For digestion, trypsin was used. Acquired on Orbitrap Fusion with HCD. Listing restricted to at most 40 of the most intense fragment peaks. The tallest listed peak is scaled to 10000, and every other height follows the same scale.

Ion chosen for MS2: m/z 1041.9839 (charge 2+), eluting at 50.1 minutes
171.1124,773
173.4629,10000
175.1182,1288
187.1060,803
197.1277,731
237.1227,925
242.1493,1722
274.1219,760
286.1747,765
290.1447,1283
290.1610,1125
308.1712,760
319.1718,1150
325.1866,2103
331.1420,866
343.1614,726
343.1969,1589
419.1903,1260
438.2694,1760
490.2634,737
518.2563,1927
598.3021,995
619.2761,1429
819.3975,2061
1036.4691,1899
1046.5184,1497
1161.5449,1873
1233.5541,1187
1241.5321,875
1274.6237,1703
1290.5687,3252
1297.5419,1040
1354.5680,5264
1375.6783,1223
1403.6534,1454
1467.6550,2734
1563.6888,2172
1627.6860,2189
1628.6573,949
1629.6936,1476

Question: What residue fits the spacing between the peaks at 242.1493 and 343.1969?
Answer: A difference of 101.0476 is observed; it matches threonine (T), residue mass 101.0477.

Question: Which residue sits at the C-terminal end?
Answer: D (aspartate).

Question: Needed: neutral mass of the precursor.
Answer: The value is 2081.953 Da, the product of (m/z − 1.00728) and 2.

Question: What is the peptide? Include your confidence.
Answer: GLATLC[Carbamidomethyl]IGGGM[Oxidation]GC[Carbamidomethyl]STIVERD (very high)

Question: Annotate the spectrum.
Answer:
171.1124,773 [b2]
173.4629,10000 [?]
175.1182,1288 [?]
187.1060,803 [?]
197.1277,731 [?]
237.1227,925 [?]
242.1493,1722 [b3]
274.1219,760 [?]
286.1747,765 [int LAT]
290.1447,1283 [y2]
290.1610,1125 [?]
308.1712,760 [?]
319.1718,1150 [?]
325.1866,2103 [b4-18]
331.1420,866 [int C[Carbamidomethyl]IG]
343.1614,726 [?]
343.1969,1589 [b4]
419.1903,1260 [y3]
438.2694,1760 [b5-18]
490.2634,737 [?]
518.2563,1927 [y4]
598.3021,995 [b6-18]
619.2761,1429 [?]
819.3975,2061 [?]
1036.4691,1899 [y9]
1046.5184,1497 [?]
1161.5449,1873 [?]
1233.5541,1187 [y12-64]
1241.5321,875 [?]
1274.6237,1703 [?]
1290.5687,3252 [y13-64]
1297.5419,1040 [y12]
1354.5680,5264 [y13]
1375.6783,1223 [?]
1403.6534,1454 [y14-64]
1467.6550,2734 [y14]
1563.6888,2172 [y15-64]
1627.6860,2189 [y15]
1628.6573,949 [?]
1629.6936,1476 [?]